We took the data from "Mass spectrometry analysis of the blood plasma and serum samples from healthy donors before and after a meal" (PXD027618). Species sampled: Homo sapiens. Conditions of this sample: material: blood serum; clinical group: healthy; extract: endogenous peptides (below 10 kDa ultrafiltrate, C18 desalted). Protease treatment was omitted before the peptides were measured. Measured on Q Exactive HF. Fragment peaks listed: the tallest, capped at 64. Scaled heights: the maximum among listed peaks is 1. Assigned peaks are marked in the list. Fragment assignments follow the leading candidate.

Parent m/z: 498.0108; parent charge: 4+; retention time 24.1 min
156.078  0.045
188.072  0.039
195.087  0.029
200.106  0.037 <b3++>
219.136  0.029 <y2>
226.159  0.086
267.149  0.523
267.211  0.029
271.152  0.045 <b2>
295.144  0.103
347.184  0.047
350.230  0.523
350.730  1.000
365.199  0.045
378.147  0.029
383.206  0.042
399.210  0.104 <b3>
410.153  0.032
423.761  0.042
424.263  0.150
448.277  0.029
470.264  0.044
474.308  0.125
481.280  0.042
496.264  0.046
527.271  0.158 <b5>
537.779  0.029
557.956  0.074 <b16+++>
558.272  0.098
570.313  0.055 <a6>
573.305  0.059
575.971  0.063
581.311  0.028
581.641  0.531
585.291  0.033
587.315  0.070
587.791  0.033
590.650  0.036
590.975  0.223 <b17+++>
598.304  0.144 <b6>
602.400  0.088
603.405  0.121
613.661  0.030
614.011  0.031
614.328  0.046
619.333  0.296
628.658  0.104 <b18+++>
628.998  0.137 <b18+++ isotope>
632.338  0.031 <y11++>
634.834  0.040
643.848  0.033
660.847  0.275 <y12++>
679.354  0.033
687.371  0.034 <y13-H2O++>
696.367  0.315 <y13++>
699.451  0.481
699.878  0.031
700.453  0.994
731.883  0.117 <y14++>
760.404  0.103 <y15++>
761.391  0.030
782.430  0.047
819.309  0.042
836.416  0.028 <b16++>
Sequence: NRQAGAAGSRMNFRPGVLS
ID confidence: very strong, 99%
Modified residues: none; Molecular formula: C82H137N31O25S; Mass error: +0.9 ppm; Bonds covered: 10 of 18; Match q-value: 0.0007; Residues the ladder does not order: N1-R2, S9-G16